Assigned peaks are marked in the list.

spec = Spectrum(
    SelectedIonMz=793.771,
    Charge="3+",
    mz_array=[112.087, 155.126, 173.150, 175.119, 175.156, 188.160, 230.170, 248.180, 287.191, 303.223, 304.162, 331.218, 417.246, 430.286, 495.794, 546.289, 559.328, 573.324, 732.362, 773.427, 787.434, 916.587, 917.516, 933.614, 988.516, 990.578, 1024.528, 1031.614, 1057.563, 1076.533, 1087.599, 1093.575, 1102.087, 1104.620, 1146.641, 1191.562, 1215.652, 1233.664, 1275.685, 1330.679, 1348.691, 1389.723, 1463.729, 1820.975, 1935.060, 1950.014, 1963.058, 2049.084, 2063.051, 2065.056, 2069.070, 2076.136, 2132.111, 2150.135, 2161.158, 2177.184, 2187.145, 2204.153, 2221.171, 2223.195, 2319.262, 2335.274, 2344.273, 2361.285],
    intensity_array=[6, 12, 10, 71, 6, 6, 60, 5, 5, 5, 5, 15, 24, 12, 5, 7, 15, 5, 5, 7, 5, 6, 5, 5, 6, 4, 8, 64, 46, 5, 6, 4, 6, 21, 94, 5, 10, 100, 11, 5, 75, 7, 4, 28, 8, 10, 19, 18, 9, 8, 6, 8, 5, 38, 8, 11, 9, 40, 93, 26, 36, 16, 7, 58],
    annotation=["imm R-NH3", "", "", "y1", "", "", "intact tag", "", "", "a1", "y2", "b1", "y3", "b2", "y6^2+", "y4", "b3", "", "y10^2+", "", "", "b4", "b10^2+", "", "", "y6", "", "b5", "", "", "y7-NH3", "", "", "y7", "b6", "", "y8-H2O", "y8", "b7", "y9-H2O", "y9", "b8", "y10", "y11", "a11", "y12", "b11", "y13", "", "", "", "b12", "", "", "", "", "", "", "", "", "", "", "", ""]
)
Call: [TMT6plex]-TVEK[TMT6plex]DDENSK[TMT6plex]ELER
P(correct): 0.99
Alternatives: nothing close
Formula: C92[13C]12H174N23[15N]3O36; Theoretical neutral mass: 2378.2898 Da; Bond coverage: 12 of 13; Measured neutral mass: 2378.291 Da

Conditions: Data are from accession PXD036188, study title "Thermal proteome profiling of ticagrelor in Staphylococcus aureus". This one is from Staphylococcus aureus. Conditions of this sample: tmt mix: ticagrelor doses and temperatures (2D thermal proteome profiling). The peptides result from digestion with trypsin. Acquisition instrument: Q Exactive.